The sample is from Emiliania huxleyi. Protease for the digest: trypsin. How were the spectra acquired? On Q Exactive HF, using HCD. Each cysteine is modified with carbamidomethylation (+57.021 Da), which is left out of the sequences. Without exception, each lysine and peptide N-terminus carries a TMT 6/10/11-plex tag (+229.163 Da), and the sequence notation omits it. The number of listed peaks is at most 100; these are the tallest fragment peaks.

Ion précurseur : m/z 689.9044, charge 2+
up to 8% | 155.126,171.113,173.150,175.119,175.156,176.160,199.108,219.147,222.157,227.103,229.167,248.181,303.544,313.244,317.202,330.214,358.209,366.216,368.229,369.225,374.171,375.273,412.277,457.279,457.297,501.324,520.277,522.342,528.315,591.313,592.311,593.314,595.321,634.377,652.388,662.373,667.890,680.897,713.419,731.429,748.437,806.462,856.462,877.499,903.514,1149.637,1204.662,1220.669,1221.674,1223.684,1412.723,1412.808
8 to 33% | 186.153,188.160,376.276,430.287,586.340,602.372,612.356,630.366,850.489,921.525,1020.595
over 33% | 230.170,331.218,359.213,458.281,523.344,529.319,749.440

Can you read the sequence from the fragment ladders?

A neutral mass of 1377.794 Da follows from the precursor at m/z 689.9044 with charge 2+.

y ladder from the C-terminus, baseline water + proton = 19.018:
y1 376.276: +357.258 = K(+229.16)
y2 523.344: +147.068 = F
y3 652.388: +129.044 = E
y4 749.440: +97.052 = P
y5 850.489: +101.049 = T
y6 921.525: +71.036 = A
y7 1020.595: +99.070 = V
From the end of the y ladder to the whole peptide (MH+): 358.21 = E with the terminal +229.16

In the b series, reading runs from the N-terminus and begins at a proton (1.007):
b1 359.213: +358.206 = E with the terminal +229.16
b2 458.281: +99.068 = V
b3 529.319: +71.038 = A
b4 630.366: +101.047 = T
b6 856.462: +226.096 = perhaps E + P (order unknown)
Difference between MH+ less water and the last b ion: 504.33 = perhaps F + K(+229.16) (order unknown)

For the matched peptide, EVATPEFK, the calculated mass is 1377.791 Da.

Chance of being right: 99%
Interpreted peaks:
m/z 376.276: y1
m/z 523.344: y2
m/z 652.388: y3
m/z 749.440: y4
m/z 850.489: y5
m/z 921.525: y6
m/z 1020.595: y7
m/z 359.213: b1
m/z 458.281: b2
m/z 529.319: b3
m/z 630.366: b4
m/z 856.462: b6
m/z 634.377: y3-H2O
m/z 731.429: y4-H2O
m/z 366.216: y4-H2O++
m/z 903.514: y6-H2O
m/z 612.356: b4-H2O
m/z 331.218: a1
m/z 430.287: a2
m/z 501.324: a3
m/z 602.372: a4
m/z 680.897: precursor-H2O++
m/z 171.113: internal VA
m/z 199.108: internal TP
m/z 227.103: internal PE
m/z 374.171: internal PEF
m/z 230.170: cleaved tag